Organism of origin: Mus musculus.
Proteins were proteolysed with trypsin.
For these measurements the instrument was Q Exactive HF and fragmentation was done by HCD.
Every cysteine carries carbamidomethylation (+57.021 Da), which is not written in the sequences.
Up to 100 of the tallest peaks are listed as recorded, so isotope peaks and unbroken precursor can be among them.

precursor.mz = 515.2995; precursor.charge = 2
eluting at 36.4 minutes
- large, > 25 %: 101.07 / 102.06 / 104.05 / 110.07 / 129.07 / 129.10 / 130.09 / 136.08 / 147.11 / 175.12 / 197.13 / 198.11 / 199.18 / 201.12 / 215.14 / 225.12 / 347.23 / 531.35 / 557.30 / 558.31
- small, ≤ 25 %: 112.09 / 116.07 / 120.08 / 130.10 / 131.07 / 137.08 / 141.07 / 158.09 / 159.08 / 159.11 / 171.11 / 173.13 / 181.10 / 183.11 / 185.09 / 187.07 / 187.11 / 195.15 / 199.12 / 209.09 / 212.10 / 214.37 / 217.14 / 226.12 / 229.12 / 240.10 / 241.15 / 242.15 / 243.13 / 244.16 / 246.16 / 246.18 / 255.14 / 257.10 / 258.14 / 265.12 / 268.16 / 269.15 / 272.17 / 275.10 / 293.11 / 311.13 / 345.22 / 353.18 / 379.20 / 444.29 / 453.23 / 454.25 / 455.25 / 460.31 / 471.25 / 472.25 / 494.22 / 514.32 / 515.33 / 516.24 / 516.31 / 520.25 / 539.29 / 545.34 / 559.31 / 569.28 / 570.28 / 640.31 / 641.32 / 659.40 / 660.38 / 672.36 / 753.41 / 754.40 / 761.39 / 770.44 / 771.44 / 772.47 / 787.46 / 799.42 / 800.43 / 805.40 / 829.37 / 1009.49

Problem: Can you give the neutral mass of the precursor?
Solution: It is 1028.584 Da, since (m/z − 1.00728) × 2 gives that value.

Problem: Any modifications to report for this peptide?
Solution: Modifications to report: none.

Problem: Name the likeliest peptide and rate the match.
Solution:
#1 ELQQALTVK [confident]

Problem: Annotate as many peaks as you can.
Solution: 147.11 y_1 | 246.18 y_2 | 347.23 y_3 | 460.31 y_4 | 531.35 y_5 | 659.40 y_6 | 787.46 y_7 | 243.13 b_2 | 129.10 y_1-H2O | 130.09 y_1-NH3 | 770.44 y_7-NH3 | 225.12 b_2-H2O | 353.18 b_3-H2O | 102.06 a_1 | 215.14 a_2 | 101.07 Imm-Q | 771.44 y_7-NH3 isotope

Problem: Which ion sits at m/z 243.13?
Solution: It is b_2 at m/z 243.13: the first 2 residues (EL), charge 1+.

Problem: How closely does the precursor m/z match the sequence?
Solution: By calculation the m/z is 515.3006, which means an error of -2.1 ppm.